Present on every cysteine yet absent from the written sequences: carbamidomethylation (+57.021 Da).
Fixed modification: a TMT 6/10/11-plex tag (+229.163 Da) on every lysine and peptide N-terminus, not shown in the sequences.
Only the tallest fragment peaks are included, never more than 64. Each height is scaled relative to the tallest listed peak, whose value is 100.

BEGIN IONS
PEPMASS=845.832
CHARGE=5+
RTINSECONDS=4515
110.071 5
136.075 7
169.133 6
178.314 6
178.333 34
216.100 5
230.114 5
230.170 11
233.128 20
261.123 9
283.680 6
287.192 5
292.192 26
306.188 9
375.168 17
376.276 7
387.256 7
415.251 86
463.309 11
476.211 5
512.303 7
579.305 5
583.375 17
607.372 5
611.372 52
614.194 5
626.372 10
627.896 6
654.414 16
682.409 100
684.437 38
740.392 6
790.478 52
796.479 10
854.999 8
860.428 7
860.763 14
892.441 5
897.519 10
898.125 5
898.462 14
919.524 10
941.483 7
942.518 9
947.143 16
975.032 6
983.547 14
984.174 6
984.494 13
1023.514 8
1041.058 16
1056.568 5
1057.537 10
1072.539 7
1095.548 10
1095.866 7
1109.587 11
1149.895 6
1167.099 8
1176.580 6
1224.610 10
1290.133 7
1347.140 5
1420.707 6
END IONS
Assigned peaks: y1 +K (376.28); y2 +S (463.31); y3 +Y (626.37); y5 +GL (796.48); y6 +T (897.52); y7²⁺ +K (627.90); y8²⁺ +L (684.44); y10²⁺ +PD (790.48); y11²⁺ +E (855.00); y12²⁺ +E (919.52); y13²⁺ +Q (983.55); y14²⁺ +D (1041.06); y15²⁺ +H (1109.59); y16²⁺ +D (1167.10); y17²⁺ +D (1224.61); y18²⁺ +M (1290.13); y18³⁺ (860.43); y19³⁺ +L (898.13); y20³⁺ +F (947.14); y22³⁺ +TQ (1023.51); b1 +G (287.19); b2 +Q (415.25); b3 +P (512.30); b4 +V (611.37); b5 +A (682.41); b7 +PY (942.52); b8 +N (1056.57); y13-NH3²⁺ (975.03); a2 (387.26); a4 (583.38); a5 (654.41); int NT (216.10); int TQ (230.11); int PY-CO (233.13); int PY (261.12); int PYN (375.17); int PYNT (476.21); imm. H (110.07); imm. Y (136.08); whole tag (230.17); y18³⁺ 13C (860.76); y19³⁺ 13C (898.46)
Sequence: GQPVAPYNTTQFLMDDHDQEEPDLKTGLYSK
Estimated confidence: 99%
PTMs: only the fixed ones
Formula: C179[13C]12H293N42[15N]3O60S
Theoretical neutral mass: 4224.1294 Da
Intensity explained: 78%
Order taken from the database: P6-Y7, T10-Q11, P22-D23, G27-L28

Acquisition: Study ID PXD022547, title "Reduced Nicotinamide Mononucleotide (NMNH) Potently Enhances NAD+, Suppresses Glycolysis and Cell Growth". The sample was sourced from Homo sapiens. Conditions of this sample: material: cultured cells. The peptides come from proteins digested with trypsin. MS2 spectra: HCD, acquired on Orbitrap Fusion Lumos.